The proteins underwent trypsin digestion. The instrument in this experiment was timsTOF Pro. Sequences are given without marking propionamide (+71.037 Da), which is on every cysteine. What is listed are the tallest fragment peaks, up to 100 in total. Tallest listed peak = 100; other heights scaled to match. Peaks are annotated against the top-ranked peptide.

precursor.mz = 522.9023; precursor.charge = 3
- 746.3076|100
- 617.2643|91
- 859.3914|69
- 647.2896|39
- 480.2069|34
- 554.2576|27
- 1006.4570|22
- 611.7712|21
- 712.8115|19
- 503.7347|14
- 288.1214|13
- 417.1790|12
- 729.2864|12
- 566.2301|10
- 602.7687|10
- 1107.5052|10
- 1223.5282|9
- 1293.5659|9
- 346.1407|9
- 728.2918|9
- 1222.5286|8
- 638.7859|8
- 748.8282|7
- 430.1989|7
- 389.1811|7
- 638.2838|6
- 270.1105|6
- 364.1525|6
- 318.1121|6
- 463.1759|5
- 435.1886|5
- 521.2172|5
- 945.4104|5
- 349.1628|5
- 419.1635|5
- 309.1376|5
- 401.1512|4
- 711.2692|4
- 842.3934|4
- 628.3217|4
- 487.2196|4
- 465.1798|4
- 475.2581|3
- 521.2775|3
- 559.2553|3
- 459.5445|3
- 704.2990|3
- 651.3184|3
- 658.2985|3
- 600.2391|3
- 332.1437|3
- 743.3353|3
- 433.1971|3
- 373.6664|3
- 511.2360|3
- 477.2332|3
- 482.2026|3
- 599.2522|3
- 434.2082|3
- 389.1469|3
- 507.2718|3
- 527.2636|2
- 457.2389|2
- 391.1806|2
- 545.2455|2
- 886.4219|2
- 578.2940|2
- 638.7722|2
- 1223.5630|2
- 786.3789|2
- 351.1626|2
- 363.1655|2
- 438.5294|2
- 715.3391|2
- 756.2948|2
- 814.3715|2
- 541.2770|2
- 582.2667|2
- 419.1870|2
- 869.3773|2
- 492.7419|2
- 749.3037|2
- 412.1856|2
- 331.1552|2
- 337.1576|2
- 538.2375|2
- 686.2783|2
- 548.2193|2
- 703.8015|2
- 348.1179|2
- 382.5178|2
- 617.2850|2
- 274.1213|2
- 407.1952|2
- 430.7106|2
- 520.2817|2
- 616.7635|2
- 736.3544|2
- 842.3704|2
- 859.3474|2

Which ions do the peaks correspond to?
349.1628 -> y(2) +CR, 480.2069 -> y(3) +M, 617.2643 -> y(4) +H, 309.1376 -> y(4)^2+, 746.3076 -> y(5) +E, 859.3914 -> y(6) +L, 430.1989 -> y(6)^2+, 1006.4570 -> y(7) +F, 503.7347 -> y(7)^2+, 1107.5052 -> y(8) +T, 554.2576 -> y(8)^2+, 1222.5286 -> y(9) +D, 611.7712 -> y(9)^2+, 1293.5659 -> y(10) +A, 647.2896 -> y(10)^2+, 712.8115 -> y(11)^2+ +M, 274.1213 -> b(3) +AAM, 331.1552 -> y(2)-18, 332.1437 -> y(2)-17, 463.1759 -> y(3)-17, 599.2522 -> y(4)-18, 600.2391 -> y(4)-17, 728.2918 -> y(5)-18, 729.2864 -> y(5)-17, 842.3704 -> y(6)-17, 545.2455 -> y(8)-18^2+, 602.7687 -> y(9)-18^2+, 638.2838 -> y(10)-18^2+, 638.7722 -> y(10)-17^2+, 703.8015 -> y(11)-18^2+, 704.2990 -> y(11)-17^2+, 270.1105 -> internal-ADT-18, 288.1214 -> internal-ADT, 318.1121 -> internal-MAD, 346.1407 -> internal-DTF-18, 364.1525 -> internal-DTF, 389.1469 -> internal-AMAD, 435.1886 -> internal-ADTF, 477.2332 -> internal-DTFL, 511.2360 -> internal-LEHM, 527.2636 -> internal-FLEH, 638.7859 -> y(10)-18^2+ iso1, 1223.5282 -> y(9) iso1

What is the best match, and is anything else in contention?
AAMADTFLEHMCR
Conf.: confident

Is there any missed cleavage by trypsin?
No missed sites.